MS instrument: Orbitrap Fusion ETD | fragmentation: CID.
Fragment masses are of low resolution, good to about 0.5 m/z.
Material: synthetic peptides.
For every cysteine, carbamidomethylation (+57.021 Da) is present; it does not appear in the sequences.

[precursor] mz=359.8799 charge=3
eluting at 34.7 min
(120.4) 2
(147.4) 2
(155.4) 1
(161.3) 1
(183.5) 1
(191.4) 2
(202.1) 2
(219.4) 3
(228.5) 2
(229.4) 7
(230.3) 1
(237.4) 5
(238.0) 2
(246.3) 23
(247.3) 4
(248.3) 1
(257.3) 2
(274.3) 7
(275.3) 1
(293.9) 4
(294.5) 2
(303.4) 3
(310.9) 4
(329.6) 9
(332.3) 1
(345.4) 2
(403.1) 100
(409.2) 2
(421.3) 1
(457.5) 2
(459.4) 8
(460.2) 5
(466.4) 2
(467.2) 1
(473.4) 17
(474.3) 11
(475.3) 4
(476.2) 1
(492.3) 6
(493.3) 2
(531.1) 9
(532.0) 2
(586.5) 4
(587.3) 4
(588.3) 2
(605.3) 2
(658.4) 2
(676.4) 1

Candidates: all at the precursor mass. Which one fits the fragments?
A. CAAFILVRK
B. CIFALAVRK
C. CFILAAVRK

CIFALAVRK, labeled B.

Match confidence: 99%
Annotation:
y4: 473.4
y4++: 237.4
y5: 586.5
y5++: 293.9
y6++: 329.6
y7++: 403.1
y8++: 459.4
b2: 274.3
b4: 492.3
b5: 605.3
b6-H2O: 658.4
a2 or b4++: 246.3
b4 isotope: 493.3